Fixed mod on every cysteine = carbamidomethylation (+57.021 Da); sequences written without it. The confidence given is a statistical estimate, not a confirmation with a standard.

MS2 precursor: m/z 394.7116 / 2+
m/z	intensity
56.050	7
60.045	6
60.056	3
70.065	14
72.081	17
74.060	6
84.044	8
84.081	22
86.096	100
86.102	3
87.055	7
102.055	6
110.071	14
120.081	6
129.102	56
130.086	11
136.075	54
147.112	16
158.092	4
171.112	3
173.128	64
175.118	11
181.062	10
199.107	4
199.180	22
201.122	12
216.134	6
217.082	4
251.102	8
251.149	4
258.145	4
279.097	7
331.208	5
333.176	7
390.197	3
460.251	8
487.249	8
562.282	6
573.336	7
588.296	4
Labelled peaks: y1 147.112, y3 390.197, y4 487.249, y5 588.296, b2 201.122, y1-H2O 129.102, y1-NH3 130.086, y2-H2O 258.145, a1 60.045, a2 173.128, TP-CO internal 171.112, TP internal 199.107, imm(P) 70.065, imm(T) 74.060, imm(E-H2O) 84.044, imm(K-NH3) 84.081, imm(L/I) 86.096, imm(N) 87.055, imm(E) 102.055
Proposed peptide: SITPNEK (98%)
Mods: none | Calculated mass: 787.4076 Da | Share of listed intensity explained: 62% | Backbone bonds with an ion: 4 of 6 | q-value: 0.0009 | Organism: Homo sapiens | Neutral mass: 787.409 Da | Order not fixed by the main ion series: S1-I2, N5-E6

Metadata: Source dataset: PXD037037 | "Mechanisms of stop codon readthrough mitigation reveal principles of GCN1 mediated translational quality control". Species in the dataset: Caenorhabditis elegans and Homo sapiens. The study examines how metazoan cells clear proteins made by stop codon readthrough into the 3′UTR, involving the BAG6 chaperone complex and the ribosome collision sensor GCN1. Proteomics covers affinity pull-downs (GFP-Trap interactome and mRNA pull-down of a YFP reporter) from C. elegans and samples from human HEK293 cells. The protease here was trypsin. Run on Q Exactive HF, fragmented with HCD.